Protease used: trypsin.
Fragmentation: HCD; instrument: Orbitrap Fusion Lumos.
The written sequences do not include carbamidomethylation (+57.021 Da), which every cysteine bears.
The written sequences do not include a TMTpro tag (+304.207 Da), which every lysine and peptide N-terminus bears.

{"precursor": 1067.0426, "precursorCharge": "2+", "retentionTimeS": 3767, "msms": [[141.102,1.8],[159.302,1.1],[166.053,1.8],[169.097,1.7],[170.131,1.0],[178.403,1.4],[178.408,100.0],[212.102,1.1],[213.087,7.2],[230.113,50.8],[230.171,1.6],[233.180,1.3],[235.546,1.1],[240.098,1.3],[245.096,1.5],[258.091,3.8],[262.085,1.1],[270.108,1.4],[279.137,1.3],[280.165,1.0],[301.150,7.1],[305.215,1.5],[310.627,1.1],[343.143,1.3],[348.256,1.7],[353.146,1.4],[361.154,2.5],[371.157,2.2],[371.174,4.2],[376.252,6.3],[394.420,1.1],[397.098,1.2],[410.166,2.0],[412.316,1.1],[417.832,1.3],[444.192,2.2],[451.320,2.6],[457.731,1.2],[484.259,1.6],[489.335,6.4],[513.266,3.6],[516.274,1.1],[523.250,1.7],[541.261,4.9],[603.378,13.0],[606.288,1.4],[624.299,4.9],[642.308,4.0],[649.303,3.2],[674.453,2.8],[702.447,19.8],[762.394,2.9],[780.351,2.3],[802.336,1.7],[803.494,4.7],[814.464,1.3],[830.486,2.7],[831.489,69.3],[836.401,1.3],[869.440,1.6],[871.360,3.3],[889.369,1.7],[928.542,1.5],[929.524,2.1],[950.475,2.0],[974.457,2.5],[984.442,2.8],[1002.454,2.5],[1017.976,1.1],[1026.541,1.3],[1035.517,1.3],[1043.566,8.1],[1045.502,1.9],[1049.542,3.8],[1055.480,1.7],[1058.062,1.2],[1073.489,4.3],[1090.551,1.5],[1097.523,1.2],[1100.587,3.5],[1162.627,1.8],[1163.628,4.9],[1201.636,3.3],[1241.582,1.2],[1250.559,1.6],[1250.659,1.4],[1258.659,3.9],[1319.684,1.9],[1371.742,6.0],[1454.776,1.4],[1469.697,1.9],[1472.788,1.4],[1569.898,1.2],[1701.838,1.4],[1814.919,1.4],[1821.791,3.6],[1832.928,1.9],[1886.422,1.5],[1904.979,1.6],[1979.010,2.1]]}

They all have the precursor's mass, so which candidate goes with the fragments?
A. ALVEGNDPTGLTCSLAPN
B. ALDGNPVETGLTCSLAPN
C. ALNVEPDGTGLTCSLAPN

Answer: C (ALNVEPDGTGLTCSLAPN). A count of matched b and y ions gives 10 for A, 10 for B and 15 for C.

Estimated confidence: firm
Ions assigned: 230.113 (y2+), 301.150 (y3+), 376.252 (b1+), 489.335 (b2+), 603.378 (b3+), 702.447 (b4+), 831.489 (b5+), 928.542 (b6+), 1043.566 (b7+), 1100.587 (b8+), 1201.636 (b9+), 1258.659 (b10+), 1371.742 (b11+), 1472.788 (b12+), 1832.928 (b15+), 212.102 (y2-H2O+), 213.087 (y2-NH3+), 1073.489 (y11-NH3+), 814.464 (b5-NH3+), 1026.541 (b7-NH3+), 1454.776 (b12-H2O+), 1701.838 (b14-H2O+), 1814.919 (b15-H2O+), 348.256 (a1+), 674.453 (a4+), 803.494 (a5+), 141.102 (AP-CO internal), 169.097 (AP internal), 262.085 (TC internal), 270.108 (PDG internal), 343.143 (CSL-H2O internal), 361.154 (CSL internal), 371.157 (PDGT internal), 541.261 (PDGTGL internal), 305.215 (intact tag)